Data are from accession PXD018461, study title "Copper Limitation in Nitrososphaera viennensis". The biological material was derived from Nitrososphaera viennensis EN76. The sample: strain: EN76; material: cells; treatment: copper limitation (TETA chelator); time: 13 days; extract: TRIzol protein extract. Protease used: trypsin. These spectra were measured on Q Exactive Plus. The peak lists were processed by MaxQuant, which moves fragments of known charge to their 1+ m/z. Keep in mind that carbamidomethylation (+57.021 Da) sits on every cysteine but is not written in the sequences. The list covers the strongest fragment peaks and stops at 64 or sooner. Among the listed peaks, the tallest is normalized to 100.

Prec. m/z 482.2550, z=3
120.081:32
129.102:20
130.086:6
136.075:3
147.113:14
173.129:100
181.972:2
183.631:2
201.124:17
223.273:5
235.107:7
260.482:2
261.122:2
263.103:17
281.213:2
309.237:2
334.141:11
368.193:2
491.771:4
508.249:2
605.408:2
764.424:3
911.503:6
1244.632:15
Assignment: SIFDAFMKETKK
Confidence in the match: 90%
Other contenders: none close
Chemical formula: C66H105N15O19S
Explained intensity: 91%
Bonds covered: 5 of 11
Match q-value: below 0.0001
Protein: Putative Sm-like ribonucleoprotein, core (Modular protein) (NVIE_022540, A0A060HMY4)
Location: 190-201
Neutral mass: 1443.743 Da
Assigned peaks:
m/z 120.081: immonium F
m/z 129.102: y1-H2O
m/z 130.086: y1-NH3
m/z 147.113: y1
m/z 173.129: a2
m/z 201.124: b2
m/z 235.107: int FD-CO
m/z 263.103: int FD
m/z 334.141: int FDA
m/z 491.771: y8 2+
m/z 764.424: y6
m/z 911.503: y7
m/z 1244.632: y10